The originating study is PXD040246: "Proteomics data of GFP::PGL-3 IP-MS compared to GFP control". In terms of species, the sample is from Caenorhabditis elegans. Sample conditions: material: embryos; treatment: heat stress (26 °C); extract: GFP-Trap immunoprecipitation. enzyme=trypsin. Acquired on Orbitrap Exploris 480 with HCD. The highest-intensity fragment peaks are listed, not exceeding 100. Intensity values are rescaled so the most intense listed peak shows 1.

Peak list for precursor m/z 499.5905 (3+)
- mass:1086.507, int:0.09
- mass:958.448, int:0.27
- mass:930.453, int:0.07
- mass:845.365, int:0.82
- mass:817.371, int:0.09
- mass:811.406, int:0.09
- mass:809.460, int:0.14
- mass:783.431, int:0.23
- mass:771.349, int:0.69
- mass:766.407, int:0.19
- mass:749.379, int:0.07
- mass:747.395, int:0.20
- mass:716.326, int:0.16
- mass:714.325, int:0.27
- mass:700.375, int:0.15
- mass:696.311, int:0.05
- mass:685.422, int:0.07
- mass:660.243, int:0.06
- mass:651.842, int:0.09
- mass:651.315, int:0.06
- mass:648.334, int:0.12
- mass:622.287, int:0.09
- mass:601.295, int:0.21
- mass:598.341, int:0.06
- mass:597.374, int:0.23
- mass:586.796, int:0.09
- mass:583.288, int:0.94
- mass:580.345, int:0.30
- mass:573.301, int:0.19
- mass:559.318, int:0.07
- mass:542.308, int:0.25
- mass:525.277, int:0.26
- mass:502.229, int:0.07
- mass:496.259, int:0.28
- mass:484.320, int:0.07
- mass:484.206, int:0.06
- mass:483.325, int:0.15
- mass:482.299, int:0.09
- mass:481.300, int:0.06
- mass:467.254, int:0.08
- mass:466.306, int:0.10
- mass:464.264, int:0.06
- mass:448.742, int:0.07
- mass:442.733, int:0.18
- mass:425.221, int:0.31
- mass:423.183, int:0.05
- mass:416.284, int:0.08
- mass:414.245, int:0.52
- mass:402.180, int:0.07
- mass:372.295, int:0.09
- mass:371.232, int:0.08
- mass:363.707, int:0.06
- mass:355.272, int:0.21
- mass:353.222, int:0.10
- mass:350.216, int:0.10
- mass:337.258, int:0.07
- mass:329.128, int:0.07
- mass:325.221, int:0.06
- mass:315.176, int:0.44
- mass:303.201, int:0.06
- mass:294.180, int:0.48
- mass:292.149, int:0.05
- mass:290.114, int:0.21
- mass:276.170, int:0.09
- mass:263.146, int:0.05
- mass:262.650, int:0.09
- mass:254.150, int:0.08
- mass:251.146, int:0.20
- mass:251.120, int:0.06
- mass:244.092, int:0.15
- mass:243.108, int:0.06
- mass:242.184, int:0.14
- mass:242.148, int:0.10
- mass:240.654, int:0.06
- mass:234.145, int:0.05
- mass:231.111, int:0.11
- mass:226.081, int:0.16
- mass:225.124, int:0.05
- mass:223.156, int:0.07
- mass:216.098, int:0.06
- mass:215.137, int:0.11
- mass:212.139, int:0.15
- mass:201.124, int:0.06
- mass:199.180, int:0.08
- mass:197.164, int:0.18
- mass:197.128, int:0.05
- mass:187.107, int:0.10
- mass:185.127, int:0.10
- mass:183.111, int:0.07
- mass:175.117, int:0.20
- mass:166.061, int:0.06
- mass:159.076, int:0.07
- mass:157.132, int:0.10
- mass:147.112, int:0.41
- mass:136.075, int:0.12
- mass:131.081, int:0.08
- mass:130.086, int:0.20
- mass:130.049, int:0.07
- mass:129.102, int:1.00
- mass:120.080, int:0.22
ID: KIIQNEGMSAMFK (99%)
Mods: none
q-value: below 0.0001
From protein: ADP/ATP translocase (ant-1.1, O45865)
Residues: 262-274
Species: Caenorhabditis elegans
Neutral mass: 1495.750 Da
Stretches of unproven order: K1-I2
Annotated peaks:
* 147.11 = y1 +K
* 294.18 = y2 +F
* 425.22 = y3 +M
* 496.26 = y4 +A
* 583.29 = y5 +S
* 292.15 = y5^2
* 714.33 = y6 +M
* 771.35 = y7 +G
* 242.18 = b2 +KI
* 355.27 = b3 +I
* 483.33 = b4 +Q
* 597.37 = b5 +N
* 363.71 = b6^2 +E
* 783.43 = b7 +G
* 129.10 = y1-H2O
* 130.09 = y1-NH3
* 276.17 = y2-H2O
* 696.31 = y6-H2O
* 337.26 = b3-H2O
* 466.31 = b4-NH3
* 580.35 = b5-NH3
* 766.41 = b7-NH3
* 448.74 = b8-H2O^2
* 290.11 = int(MSA)
* 120.08 = imm(F)